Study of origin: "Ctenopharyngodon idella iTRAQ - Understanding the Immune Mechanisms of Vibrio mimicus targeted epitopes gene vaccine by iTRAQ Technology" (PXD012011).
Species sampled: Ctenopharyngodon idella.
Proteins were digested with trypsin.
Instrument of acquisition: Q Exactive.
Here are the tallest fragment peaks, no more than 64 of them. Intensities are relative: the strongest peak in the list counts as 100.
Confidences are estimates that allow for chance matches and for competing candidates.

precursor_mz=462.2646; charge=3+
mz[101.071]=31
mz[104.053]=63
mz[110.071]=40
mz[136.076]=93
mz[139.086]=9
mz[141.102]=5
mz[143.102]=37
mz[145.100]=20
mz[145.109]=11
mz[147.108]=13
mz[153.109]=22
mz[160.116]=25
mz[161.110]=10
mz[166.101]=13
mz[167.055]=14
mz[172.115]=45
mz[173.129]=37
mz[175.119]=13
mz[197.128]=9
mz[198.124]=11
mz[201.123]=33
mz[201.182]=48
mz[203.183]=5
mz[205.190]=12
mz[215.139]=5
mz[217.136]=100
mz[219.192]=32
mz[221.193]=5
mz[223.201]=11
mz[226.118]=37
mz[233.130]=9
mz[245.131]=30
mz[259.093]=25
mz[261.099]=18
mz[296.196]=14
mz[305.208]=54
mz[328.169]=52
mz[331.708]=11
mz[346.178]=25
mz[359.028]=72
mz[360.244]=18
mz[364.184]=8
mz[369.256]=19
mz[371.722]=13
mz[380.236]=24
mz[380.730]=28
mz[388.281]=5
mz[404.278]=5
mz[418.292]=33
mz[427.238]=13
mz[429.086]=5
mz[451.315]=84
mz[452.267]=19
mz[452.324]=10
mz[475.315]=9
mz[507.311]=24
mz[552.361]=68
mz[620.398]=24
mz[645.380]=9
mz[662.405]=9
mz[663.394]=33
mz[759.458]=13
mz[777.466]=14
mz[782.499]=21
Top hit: MLTVYPQTK(itraq8)
Certainty: very high, 99%
Modifications: an iTRAQ 8-plex tag on K9 | Molecular formula: C56[13C]7H105N14[15N]O17S | Monoisotopic mass: 1383.7739 Da | Taxon: Ctenopharyngodon idella | Observed mass: 1383.772 Da
Fragment ions:
451.315 y1
552.361 y2
777.466 y4
245.131 b2
346.178 b3
662.405 y3-18
663.394 y3-17
331.708 y3-18^2+
759.458 y4-18
380.236 y4-18^2+
380.730 y4-17^2+
328.169 b3-18
427.238 b4-18
217.136 a2
173.129 int TV-28
197.128 int LT-18
198.124 int PQ-28
201.123 int TV
215.139 int LT
226.118 int PQ
364.184 int TVY
101.071 Imm-Q
104.053 Imm-M
136.076 Imm-Y
305.208 tag ion